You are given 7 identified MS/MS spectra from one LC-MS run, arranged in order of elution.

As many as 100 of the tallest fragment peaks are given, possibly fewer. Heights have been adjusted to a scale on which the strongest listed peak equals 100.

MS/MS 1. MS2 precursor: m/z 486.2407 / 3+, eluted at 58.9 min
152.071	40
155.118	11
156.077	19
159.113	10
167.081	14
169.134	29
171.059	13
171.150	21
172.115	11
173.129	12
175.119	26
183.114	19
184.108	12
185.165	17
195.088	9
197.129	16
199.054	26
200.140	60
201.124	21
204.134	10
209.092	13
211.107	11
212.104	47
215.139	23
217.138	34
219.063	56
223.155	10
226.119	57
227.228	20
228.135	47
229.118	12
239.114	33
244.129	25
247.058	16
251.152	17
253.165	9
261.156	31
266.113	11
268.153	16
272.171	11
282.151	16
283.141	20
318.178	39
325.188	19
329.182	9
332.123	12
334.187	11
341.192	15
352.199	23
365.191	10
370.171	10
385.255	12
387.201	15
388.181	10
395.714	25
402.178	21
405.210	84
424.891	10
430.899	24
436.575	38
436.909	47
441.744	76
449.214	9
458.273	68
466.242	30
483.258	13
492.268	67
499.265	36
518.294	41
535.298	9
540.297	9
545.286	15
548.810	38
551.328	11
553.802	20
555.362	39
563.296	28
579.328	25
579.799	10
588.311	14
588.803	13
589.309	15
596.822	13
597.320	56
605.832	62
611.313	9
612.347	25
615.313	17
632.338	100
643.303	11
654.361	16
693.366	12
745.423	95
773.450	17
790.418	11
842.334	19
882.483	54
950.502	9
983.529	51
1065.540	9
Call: C[+45.9877]PNLTHLNLSGNK, strong
Interpreted peaks: y6 632.338; y7 745.423; y4 405.210; y8(2+) 441.744; y9(2+) 492.268; y11(2+) 605.832; y11-NH3(2+) 597.320; a2 219.063; y8 882.483; y9 983.529; y12(3+) isotope 436.909; y5 518.294; y3 318.178; y12(3+) 436.575; y10(2+) 548.810; y2 261.156; internal-NLTH 466.242; internal-PNLTH 563.296; y2-NH3 244.129; internal-LTH 352.199; internal-PNL 325.188; y6-NH3 615.313; y12(2+) 654.361; b2 247.058; y4-H2O 387.201; y11-H2O(2+) 596.822; y9-H2O(2+) 483.258; internal-LTH-H2O 334.187; y4-NH3 388.181; y10-NH3(2+) 540.297; internal-NLT 329.182

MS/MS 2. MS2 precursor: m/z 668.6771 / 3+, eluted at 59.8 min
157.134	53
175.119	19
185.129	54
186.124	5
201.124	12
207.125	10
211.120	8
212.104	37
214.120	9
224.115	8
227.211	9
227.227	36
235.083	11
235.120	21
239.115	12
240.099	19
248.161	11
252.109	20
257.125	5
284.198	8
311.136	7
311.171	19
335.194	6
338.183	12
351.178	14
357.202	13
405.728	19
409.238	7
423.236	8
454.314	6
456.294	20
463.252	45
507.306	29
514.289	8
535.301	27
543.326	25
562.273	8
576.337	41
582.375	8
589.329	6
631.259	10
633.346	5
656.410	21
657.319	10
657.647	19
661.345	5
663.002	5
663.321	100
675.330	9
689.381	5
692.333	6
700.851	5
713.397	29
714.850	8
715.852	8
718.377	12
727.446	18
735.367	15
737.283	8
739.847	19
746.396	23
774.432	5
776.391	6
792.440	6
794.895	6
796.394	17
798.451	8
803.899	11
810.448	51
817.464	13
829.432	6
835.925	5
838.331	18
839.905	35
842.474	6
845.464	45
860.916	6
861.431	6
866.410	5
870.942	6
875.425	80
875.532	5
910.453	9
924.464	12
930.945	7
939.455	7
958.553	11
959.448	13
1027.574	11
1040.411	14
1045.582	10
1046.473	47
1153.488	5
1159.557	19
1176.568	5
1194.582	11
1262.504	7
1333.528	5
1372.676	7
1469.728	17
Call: ALVNHPNVISC[+45.9877]PHLGASTK, strong
Interpreted peaks: b2 185.129; a2 157.134; y8 810.448; y10 1046.473; b8 845.464; y5 463.252; y6 576.337; internal-PN 212.104; y7 713.397; a5 507.306; b5 535.301; b7 746.396; internal-HP 235.120; internal-NH 252.109; internal-PNV 311.171; y11 1159.557; y8(2+) 405.728; y14 1469.728; y14(2+) 735.367; internal-VNH 351.178; y9 959.448; a8 817.464; y7(2+) 357.202; internal-IS 201.124; b11 1194.582; y2 248.161; b9 958.553; b10-H2O 1027.574; y15(2+) 803.899; b10 1045.582; internal-HP-CO 207.125; y17(2+) 910.453; internal-VN 214.120; b10-H2O(2+) 514.289; b8(2+) 423.236; b13(2+) 714.850; internal-NH-CO 224.115; b3 284.198; y13 1372.676; y15-H2O(2+) 794.895; y8-H2O 792.440; y3 335.194; y16(2+) 860.916; precursor-NH3(3+) 663.002; b11-H2O 1176.568; internal-VN-CO 186.124

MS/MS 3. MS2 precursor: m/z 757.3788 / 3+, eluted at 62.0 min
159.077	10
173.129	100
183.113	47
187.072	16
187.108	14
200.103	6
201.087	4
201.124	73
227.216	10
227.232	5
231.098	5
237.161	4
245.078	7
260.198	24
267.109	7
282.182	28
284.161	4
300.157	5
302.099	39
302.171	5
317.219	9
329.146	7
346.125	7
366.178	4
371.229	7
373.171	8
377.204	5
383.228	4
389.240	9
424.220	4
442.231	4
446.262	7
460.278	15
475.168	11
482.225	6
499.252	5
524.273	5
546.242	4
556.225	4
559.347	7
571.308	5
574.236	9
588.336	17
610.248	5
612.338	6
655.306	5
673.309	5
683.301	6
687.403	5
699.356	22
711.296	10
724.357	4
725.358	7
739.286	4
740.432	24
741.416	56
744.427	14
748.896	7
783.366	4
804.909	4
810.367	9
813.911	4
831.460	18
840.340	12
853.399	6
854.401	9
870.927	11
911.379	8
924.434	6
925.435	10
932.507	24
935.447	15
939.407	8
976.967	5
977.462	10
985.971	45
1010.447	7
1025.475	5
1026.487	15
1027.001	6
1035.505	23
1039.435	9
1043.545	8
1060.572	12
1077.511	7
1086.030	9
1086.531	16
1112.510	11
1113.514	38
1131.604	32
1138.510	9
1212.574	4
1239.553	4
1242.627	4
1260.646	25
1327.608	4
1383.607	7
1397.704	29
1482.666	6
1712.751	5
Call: VTVTEDEVHEAQTSGVQAELK, very strong
Mass error: +3.2 ppm
Explained intensity: 60%
Order not fixed by the main ion series: D6-E7, L20-K21
Interpreted peaks: a2 173.129; b2 201.124; b2-H2O 183.113; y18(2+) 985.971; y11 1131.604; y13 1397.704; b3-H2O 282.182; y12 1260.646; y2 260.198; y9 932.507; y19(2+) 1035.505; y13(2+) 699.356; y8 831.460; y5 588.336; y20(2+) isotope 1086.531; y4 460.278; y17(2+) 935.447; y7 744.427; y10 1060.572; internal-TEDE 475.168; y16(2+) 870.927; y18-NH3(2+) 977.462; y20(2+) 1086.030; y3 389.240; y10-NH3 1043.545; internal-HE 267.109; y3-H2O 371.229; internal-EAQ 329.146; internal-TED 346.125; internal-ED 245.078; y20-NH3(2+) 1077.511; y14(2+) 748.896; internal-AQ 200.103; y19-NH3(2+) 1027.001; y18-H2O(2+) 976.967; internal-TE 231.098; y6 687.403; internal-TVT 302.171; y5-NH3 571.308; internal-EA 201.087; y12-H2O 1242.627; b4-H2O 383.228; b15-H2O(2+) 783.366; internal-QAEL 442.231; internal-EVH 366.178; internal-TVT-H2O 284.161
Looks chimeric with: GEDVSTAEAEFTEK (2+, m/z 756.84): b2 187.072; b3 302.099; y3 377.204; y4 524.273; y6 724.357; y7 853.399; y8 924.434; y9 1025.475; y10 1112.510

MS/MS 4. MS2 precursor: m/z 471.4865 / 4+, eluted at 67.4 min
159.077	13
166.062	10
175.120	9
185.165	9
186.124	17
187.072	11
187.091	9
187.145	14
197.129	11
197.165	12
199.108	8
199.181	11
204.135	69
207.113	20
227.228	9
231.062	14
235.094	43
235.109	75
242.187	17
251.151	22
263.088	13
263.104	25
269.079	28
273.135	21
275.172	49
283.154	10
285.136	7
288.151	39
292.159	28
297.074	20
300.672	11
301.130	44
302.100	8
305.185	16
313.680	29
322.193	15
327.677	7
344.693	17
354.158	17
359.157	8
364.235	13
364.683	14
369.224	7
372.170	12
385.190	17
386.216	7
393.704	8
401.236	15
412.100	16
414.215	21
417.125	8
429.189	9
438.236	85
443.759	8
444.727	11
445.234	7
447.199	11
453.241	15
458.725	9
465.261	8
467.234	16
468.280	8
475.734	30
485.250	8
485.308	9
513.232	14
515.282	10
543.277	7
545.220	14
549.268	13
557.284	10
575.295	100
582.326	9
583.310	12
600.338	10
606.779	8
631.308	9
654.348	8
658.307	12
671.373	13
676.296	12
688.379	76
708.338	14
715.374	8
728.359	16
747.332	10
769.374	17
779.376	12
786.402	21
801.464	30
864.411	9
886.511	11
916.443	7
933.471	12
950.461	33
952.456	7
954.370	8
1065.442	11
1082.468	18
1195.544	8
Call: KLKDDADFC[+45.9877]IIHYAGK, strong
Interpreted peaks: y5 575.295; y4 438.236; y6 688.379; internal-YA 235.109; y2 204.135; y3 275.172; internal-HY 301.130; internal-C[+45.9877]I-CO 235.094; y5(2+) 288.151; y8 950.461; y7 801.464; y8(2+) 475.734; b5-NH3(2+) 292.159; internal-FC[+45.9877]-CO 269.079; internal-DF 263.104; internal-IH 251.151; b7 786.402; internal-IHY 414.215; internal-HY-CO 273.135; internal-YA-CO 207.113; internal-FC[+45.9877] 297.074; b9 1082.468; b7-NH3(2+) 385.190; y6(2+) 344.693; y2-H2O 186.124; b7-NH3 769.374; b2 242.187; internal-DFC[+45.9877] 412.100; b8(2+) 467.234; y7(2+) 401.236; internal-C[+45.9877]IIH 513.232; internal-DD 231.062; b6 671.373; internal-C[+45.9877]I 263.088; internal-DA-CO 159.077; y9(2+) 549.268; internal-IIH 364.235; b5-NH3 583.310; b8 933.471; internal-HYA 372.170; b5(2+) 300.672; b9-NH3 1065.442; internal-DA 187.072; b5 600.338; b8-NH3(2+) 458.725; internal-HYAG 429.189; b5-H2O 582.326; b4 485.308; b10 1195.544; internal-DDA 302.100; y10(2+) 606.779; internal-IHYA 485.250; b4-NH3 468.280; internal-KDD 359.157; internal-DDAD 417.125; b6-NH3 654.348; b7(2+) 393.704; b8-NH3 916.443; b6-NH3(2+) 327.677

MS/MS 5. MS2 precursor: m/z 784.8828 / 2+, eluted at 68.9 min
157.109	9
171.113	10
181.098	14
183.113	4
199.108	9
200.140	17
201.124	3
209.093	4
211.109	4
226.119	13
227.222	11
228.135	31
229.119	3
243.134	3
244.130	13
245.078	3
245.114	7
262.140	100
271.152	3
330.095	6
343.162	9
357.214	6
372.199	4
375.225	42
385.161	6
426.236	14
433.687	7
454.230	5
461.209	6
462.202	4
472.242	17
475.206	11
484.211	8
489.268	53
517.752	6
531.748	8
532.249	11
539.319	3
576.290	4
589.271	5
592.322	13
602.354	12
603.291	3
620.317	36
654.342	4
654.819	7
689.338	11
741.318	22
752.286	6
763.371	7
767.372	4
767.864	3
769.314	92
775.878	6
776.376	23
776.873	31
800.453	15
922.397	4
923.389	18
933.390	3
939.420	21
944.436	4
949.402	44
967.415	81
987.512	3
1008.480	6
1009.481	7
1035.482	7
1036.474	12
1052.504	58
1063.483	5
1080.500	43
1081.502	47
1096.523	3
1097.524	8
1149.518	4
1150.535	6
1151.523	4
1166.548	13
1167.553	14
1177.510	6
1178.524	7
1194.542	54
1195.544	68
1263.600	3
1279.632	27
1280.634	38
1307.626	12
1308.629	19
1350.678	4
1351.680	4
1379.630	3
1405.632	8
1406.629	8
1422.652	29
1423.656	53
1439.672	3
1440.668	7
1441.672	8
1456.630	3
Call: RNTTFC[+45.9877]PTINLDK, strong
Interpreted peaks: y2 262.140; b6 769.314; b8 967.415; b10 isotope 1195.544; a9 1052.504; b10 1194.542; y4 489.268; b9 isotope 1081.502; b8-H2O 949.402; b9 1080.500; y3 375.225; a11 isotope 1280.634; b5 620.317; internal-IN 228.135; precursor-NH3(2+) isotope 776.873; b12 1422.652; a11 1279.632; precursor-NH3(2+) 776.376; a6 741.318; a8 939.420; b11 isotope 1308.629; y4-NH3 472.242; internal-IN-CO 200.140; y7 800.453; internal-PTIN 426.236; a10 isotope 1167.553; internal-PT-H2O 181.098; a5 592.322; a10 1166.548; y2-H2O 244.130; y5 602.354; b11 1307.626; b8-H2O(2+) 475.206; internal-PT-CO 171.113; internal-PT 199.108; internal-NLD 343.162; b8(2+) 484.211; b12-NH3 isotope 1406.629; b9-H2O(2+) 531.748; b12-NH3 1405.632; b7(2+) 433.687; b10-NH3 isotope 1178.524; y2-NH3 245.114; b6-NH3 752.286; b10-NH3 1177.510; y3-H2O 357.214; precursor-H2O(2+) 775.878; b6(2+) 385.161; b9-NH3 1063.483; b3 372.199; internal-PTINL 539.319; internal-LD 229.119; y9 1096.523; internal-LD-CO 201.124; b5-NH3 603.291; b2 271.152

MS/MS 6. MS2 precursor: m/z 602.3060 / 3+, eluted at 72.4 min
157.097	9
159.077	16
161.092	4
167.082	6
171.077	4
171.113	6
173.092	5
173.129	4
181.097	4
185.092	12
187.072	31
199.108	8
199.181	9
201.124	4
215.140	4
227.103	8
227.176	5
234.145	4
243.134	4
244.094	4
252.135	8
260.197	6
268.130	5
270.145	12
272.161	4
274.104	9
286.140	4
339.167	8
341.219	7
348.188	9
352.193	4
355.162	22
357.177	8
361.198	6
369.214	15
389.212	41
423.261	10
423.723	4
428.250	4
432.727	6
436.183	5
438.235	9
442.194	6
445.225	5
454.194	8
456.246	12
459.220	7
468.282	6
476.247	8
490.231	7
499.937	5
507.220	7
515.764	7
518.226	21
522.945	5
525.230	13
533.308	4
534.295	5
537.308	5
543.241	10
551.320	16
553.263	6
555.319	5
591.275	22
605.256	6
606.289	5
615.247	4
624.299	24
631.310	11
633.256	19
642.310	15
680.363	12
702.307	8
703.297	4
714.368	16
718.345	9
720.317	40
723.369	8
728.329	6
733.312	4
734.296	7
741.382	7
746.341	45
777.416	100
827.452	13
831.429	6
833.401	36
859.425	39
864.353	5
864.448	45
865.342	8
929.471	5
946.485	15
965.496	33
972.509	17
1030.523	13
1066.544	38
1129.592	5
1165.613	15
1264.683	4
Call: KMEEDILLLEDQNSK, very strong
Mass error: +2.1 ppm
Explained intensity: 28%
Order not fixed by the main ion series: K1-E4, S14-K15
Interpreted peaks: b6 746.341; y6 720.317; b7 859.425; y7 833.401; y5 591.275; b4 518.226; b5 633.256; b8 972.509; y8 946.485; a6 718.345; y3 348.188; y4 476.247; y6-H2O 702.307; y4-NH3 459.220; a4 490.231; a7 831.429; b6-H2O 728.329; b9-H2O(2+) 534.295; y2 234.145; b5-H2O 615.247; y6-NH3 703.297
Looks chimeric with: ADSPTAVVTTSPEQYIK (3+, m/z 602.98): b2 187.072; y2 260.197; b3 274.104; y3 423.261; b6 543.241; y4 551.320; b7 642.310; y5 680.363; b8 741.382; y6 777.416; y7 864.448; y8 965.496; y9 1066.544; y10 1165.613; y11 1264.683

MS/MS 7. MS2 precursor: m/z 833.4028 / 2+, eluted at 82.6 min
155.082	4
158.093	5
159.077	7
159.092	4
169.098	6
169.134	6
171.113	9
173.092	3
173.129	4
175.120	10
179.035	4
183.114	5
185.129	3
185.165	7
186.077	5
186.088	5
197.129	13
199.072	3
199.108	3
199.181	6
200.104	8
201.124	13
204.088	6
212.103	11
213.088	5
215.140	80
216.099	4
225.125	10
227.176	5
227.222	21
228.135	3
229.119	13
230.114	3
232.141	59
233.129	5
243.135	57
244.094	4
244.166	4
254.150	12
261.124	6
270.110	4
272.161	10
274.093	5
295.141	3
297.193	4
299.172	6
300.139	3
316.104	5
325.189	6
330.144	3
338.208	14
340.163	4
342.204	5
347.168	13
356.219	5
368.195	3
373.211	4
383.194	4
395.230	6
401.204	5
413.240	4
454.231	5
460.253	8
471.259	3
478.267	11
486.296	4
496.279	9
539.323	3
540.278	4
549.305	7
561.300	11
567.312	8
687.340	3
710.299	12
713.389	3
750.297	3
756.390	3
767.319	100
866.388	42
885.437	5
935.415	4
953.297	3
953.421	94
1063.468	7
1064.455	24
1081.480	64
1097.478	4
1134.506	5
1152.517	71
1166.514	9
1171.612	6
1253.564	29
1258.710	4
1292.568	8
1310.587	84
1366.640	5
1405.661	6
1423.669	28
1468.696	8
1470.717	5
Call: EILGTAQSVGC[+45.9877]TIDGR, strong
Interpreted peaks: y7 767.319; y9 953.421; y13 1310.587; a2 215.140; y11 1152.517; y10 1081.480; y2 232.141; b2 243.135; y8 866.388; y12 1253.564; y14 1423.669; y10-NH3 1064.455; b3-H2O 338.208; y3 347.168; internal-ID-CO 201.124; internal-ID 229.119; internal-LGT-H2O 254.150; y6 710.299; y5 561.300; internal-GTA-H2O 212.103; b2-H2O 225.125; y1 175.120; internal-LGT 272.161; b5-H2O 496.279; internal-LG 171.113; y4 460.253; y13-H2O 1292.568; b6-H2O 567.312; internal-AQ 200.104; y10-H2O 1063.468; internal-GT 159.077; internal-IL-CO 199.181; y14-H2O 1405.661; b4-H2O 395.230; internal-IL 227.176; y1-NH3 158.093; b3 356.219; y11-H2O 1134.506; internal-TA-H2O 155.082; y9-H2O 935.415; b4 413.240; internal-QS 216.099; internal-GTA 230.114; internal-TA 173.092; b7 713.389; y3-NH3 330.144; y7-NH3 750.297

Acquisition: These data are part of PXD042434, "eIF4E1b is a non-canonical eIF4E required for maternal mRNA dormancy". organism=Danio rerio. Digestion was done with trypsin. Fragmentation by HCD.